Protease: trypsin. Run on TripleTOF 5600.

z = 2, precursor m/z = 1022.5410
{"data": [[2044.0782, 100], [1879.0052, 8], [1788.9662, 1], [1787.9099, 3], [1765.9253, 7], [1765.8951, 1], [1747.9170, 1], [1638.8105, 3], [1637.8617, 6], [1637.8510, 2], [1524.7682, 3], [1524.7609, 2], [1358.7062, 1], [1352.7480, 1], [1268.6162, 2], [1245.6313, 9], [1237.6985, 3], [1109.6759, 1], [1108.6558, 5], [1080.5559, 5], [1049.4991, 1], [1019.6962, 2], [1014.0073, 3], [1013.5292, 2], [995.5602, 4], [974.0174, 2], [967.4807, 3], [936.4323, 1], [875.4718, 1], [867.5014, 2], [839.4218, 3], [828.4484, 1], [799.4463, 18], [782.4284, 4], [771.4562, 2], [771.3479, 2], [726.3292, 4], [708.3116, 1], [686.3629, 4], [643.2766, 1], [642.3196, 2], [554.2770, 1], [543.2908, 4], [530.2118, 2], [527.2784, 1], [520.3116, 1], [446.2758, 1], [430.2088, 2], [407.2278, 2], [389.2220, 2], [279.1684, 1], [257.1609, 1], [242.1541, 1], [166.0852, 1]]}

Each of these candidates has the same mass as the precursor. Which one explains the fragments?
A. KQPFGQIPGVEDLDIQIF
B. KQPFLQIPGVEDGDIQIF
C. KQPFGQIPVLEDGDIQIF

The answer is C, KQPFGQIPVLEDGDIQIF. The b and y ions that match come to 14 for A, 13 for B and 19 for C.

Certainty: 99%
Annotation: y1 166.0852; y2 279.1684; y3 407.2278; y4 520.3116; y8 936.4323; y9 1049.4991; y11 1245.6313; y12 1358.7062; y16 1787.9099; b2 257.1609; b6 686.3629; b7 799.4463; b9 995.5602; b10 1108.6558; b11 1237.6985; b14 1524.7682; b15 1637.8510; b16 1765.9253; b17 1879.0052; b7-NH3 782.4284; b16-H2O 1747.9170; precursor-H2O^2+ 1013.5292; precursor 2044.0782; int(QPFG) 430.2088; int(PFGQI) 543.2908; int(PVLED) 554.2770